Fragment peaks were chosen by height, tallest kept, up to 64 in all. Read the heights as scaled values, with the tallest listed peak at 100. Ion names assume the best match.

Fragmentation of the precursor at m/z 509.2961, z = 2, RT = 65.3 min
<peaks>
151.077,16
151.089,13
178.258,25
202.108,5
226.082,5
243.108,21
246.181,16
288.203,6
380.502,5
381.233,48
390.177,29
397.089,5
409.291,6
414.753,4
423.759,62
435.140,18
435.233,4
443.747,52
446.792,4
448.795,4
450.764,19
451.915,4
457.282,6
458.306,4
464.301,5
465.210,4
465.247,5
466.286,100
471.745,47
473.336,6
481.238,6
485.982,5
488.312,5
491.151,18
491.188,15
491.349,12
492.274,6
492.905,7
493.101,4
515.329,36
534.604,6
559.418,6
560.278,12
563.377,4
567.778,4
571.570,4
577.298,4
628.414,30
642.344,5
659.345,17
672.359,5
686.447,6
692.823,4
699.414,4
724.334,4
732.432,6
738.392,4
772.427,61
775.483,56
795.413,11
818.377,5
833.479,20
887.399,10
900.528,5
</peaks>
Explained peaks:
288.20,y2
458.31,y4
515.33,y5
628.41,y6
775.48,y7
243.11,b2
390.18,b3
560.28,b5
443.75,b8++
226.08,b2-NH3
435.23,b8-NH3++
Ranked matches:
1) NQFLGGLRI (99%)
Modified residues: none | Monoisotopic mass: 1016.5767 Da | Precursor mass error: +0.9 ppm | Matched intensity: 27% | Backbone bonds with an ion: 6 of 8 | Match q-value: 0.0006 | Protein: Synaptotagmin-like protein 2 (SYTL2, Q9HCH5) | Species: Homo sapiens | Residues the ladder does not order: N1-Q2, G6-L7

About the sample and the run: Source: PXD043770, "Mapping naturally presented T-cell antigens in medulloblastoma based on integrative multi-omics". The material is from Homo sapiens. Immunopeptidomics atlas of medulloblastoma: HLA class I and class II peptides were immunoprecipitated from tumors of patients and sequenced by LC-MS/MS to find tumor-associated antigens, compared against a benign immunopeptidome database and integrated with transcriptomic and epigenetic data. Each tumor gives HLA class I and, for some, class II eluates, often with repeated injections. Undigested sample; no protease applied. These are CID spectra acquired on Orbitrap Fusion Lumos.